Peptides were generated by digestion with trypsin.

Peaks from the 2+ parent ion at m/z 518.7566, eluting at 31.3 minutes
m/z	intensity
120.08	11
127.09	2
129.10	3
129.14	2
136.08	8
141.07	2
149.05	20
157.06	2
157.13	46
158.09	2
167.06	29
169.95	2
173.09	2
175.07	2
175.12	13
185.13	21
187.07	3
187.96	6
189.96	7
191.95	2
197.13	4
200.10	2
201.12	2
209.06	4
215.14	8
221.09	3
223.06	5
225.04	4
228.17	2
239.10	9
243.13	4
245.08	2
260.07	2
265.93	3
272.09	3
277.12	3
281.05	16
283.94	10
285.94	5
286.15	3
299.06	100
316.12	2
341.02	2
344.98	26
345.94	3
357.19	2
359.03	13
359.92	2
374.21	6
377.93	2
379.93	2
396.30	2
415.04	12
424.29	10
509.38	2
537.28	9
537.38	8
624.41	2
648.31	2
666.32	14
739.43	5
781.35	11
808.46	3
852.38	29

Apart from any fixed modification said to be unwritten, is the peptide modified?
No, none.

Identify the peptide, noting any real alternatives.
ALADEYAQR [99%]

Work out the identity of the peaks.
- 157.13: a2
- 852.38: y7
- 185.13: b2
- 666.32: y5
- 175.12: y1
- 781.35: y6
- 537.28: y4
- 136.08: immonium Y
- 374.21: y3
- 286.15: y2-NH3
- 316.12: int. ADE
- 648.31: y5-H2O
- 158.09: y1-NH3
- 357.19: y3-NH3
- 228.17: a3

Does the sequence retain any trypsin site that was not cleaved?
The peptide contains none.

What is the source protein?
40S ribosomal protein S6 (PTSG_10399, F2UR70, Salpingoeca rosetta), residues 204 to 212.

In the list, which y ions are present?
y1, y3, y4, y5, y6 and y7.